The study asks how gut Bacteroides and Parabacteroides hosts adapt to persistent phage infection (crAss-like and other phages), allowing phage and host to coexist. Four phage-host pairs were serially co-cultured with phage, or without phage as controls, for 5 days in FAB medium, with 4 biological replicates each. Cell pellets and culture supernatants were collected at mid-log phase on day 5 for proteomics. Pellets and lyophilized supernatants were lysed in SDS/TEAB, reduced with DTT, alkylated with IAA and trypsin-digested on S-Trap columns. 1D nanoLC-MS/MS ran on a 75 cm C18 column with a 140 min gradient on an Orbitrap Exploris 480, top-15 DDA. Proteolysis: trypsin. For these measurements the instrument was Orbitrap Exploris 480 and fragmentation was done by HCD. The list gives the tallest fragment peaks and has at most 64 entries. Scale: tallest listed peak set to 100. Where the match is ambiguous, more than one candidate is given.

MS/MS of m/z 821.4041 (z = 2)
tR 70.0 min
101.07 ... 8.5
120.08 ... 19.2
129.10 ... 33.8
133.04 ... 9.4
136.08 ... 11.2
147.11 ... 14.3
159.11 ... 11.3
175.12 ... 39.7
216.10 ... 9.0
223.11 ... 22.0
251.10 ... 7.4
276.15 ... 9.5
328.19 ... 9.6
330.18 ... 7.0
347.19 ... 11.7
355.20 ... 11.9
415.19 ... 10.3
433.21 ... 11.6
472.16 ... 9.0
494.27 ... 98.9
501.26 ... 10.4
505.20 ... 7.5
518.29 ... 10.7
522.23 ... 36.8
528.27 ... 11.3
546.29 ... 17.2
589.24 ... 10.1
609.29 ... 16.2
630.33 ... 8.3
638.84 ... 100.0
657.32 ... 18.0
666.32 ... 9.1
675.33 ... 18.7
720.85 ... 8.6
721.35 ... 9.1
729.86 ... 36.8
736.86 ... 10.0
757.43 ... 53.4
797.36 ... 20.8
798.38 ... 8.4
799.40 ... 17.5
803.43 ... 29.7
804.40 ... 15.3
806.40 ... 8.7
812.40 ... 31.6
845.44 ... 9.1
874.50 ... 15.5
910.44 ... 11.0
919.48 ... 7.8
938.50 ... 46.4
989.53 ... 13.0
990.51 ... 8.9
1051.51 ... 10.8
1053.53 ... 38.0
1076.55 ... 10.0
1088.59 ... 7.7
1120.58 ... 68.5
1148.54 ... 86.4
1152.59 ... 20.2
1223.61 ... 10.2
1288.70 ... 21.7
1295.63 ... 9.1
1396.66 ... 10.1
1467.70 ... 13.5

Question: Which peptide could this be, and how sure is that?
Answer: SYDRPLIMGDFTAR, probability 99%

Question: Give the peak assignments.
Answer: imm F = 120.08, imm Y = 136.08, y1+ = 175.12, a2+ = 223.11, b2+ = 251.10, y3-NH3+ = 330.18, y4+ = 494.27, b4-NH3+ = 505.20, b4+ = 522.23, y5+ = 609.29, y11-NH3++ = 630.33, y11++ = 638.84, y6+ = 666.32, y7+ = 797.36, p-H2O++ = 812.40, b7+ = 845.44, y8+ = 910.44, y10+ = 1120.58, b10+ = 1148.54, b12+ = 1396.66, b13+ = 1467.70